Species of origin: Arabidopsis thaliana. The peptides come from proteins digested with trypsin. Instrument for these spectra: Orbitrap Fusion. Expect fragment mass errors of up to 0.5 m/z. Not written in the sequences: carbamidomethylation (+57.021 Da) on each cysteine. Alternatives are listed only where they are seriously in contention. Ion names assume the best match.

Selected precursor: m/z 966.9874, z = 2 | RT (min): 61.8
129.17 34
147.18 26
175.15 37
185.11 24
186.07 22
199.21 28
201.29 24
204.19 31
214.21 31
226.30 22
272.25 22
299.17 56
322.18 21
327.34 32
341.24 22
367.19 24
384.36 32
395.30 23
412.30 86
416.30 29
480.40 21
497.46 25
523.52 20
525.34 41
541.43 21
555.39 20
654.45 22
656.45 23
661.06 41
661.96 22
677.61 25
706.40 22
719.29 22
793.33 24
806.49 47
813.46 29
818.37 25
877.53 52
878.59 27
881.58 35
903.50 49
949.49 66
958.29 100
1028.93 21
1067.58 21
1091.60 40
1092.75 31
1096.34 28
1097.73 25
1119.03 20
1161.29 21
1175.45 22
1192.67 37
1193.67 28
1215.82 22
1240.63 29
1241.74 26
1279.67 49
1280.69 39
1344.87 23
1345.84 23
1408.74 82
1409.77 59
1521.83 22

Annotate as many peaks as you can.
parent-18^2+ at 958.29, b4 at 412.30, y13 at 1408.74, y13 isotope at 1409.77, b3 at 299.17, y8 at 877.53, y12 at 1279.67, y7 at 806.49, b5 at 525.34, y10 at 1091.60, y12 isotope at 1280.69, y11 at 1192.67, y1 at 175.15, a4 at 384.36, y10 isotope at 1092.75, y4 at 416.30, y11 isotope at 1193.67, y8 isotope at 878.59, a5 at 497.46, y6 at 677.61, b2 at 185.11, b4-17 at 395.30, b6 at 654.45, y14 at 1521.83, y3-18 at 341.24

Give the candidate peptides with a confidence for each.
- IANLIESTDVAENM(ox)GALR | high

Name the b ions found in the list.
b2, b3, b4, b5 and b6.

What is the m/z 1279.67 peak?
m/z 1279.67, ion y12, the last 12 residues (STDVAENMGALR), charge 1+.

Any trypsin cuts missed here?
None were missed.